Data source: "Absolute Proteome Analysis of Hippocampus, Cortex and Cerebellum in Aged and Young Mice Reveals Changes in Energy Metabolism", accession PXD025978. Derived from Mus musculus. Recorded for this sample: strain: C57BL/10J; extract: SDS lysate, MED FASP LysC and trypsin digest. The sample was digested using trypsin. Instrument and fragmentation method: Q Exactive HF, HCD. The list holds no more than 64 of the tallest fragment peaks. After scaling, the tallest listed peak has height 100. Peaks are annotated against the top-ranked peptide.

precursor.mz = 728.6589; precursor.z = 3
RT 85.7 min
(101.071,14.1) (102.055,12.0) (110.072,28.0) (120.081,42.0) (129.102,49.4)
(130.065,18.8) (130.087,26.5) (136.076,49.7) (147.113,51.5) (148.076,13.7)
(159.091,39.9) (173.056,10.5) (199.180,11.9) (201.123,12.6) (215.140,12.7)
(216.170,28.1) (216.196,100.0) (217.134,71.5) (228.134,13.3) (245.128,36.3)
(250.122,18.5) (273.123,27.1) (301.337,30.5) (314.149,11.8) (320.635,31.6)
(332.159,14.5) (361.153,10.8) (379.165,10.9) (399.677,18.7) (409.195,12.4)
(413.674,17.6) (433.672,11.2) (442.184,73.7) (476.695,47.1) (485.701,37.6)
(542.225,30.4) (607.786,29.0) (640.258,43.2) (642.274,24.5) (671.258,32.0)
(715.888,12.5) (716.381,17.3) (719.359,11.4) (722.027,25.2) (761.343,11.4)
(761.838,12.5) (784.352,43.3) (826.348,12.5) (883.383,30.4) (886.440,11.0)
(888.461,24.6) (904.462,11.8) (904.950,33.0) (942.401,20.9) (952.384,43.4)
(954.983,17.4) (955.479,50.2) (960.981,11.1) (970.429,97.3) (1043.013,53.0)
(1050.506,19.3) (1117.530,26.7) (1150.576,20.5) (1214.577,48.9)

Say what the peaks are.
442.184	b7++
217.134	internal-PF-CO
147.113	y1+
136.076	immonium Y
129.102	y1-H2O+
1214.577	y10+
476.695	b8-H2O++
952.384	b8-H2O+
784.352	y6+
640.258	b5+
120.081	immonium F
159.091	immonium W
485.701	b8++
245.128	internal-PF
320.635	b5++
542.225	y4+
607.786	y10++
110.072	immonium H
1117.530	y9+
130.087	y1-NH3+
642.274	b11-H2O++
250.122	y2+
413.674	b6++
332.159	internal-SPF
101.071	immonium Q
826.348	b6+
409.195	b3+
102.055	immonium E
314.149	internal-SPF-H2O
433.672	b7-NH3++
379.165	y3+
361.153	y3-H2O+

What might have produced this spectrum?
RDHCQWGSPFSVIEYECK
Match confidence: 0.99

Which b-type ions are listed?
b3, b5, b6, b7 and b8.

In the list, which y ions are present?
y1, y2, y3, y4, y6, y9 and y10.

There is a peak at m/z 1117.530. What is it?
m/z 1117.530 is y9+: the last 9 residues (FSVIEYECK), charge 1+.

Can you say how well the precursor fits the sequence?
Calculation gives m/z 728.6594, hence an error of -0.7 ppm.